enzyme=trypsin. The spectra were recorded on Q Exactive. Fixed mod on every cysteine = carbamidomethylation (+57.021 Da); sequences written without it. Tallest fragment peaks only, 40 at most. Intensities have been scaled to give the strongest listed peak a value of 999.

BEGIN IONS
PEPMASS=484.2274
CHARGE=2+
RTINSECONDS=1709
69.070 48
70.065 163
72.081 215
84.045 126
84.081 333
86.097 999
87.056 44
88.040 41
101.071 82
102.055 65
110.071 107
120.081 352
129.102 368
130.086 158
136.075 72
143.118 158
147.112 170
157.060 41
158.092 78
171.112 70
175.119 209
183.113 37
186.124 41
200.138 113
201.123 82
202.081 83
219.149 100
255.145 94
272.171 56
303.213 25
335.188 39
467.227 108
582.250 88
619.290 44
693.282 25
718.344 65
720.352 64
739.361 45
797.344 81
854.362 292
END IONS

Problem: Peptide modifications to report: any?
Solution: No reportable modification.

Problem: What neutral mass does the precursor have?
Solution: From (m/z − 1.00728) × 2 we get 966.440 Da.

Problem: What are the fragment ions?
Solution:
175.119 y1
467.227 y3
582.250 y4
797.344 y6
854.362 y7
171.112 b2
158.092 y1-NH3
693.282 y5-NH3
143.118 a2
84.045 immonium E-H2O
86.097 immonium L/I
88.040 immonium D
101.071 immonium Q
102.055 immonium E
136.075 immonium Y

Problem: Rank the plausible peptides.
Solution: IGSQDYER
Assignment confidence: 0.99
Other candidates: none in contention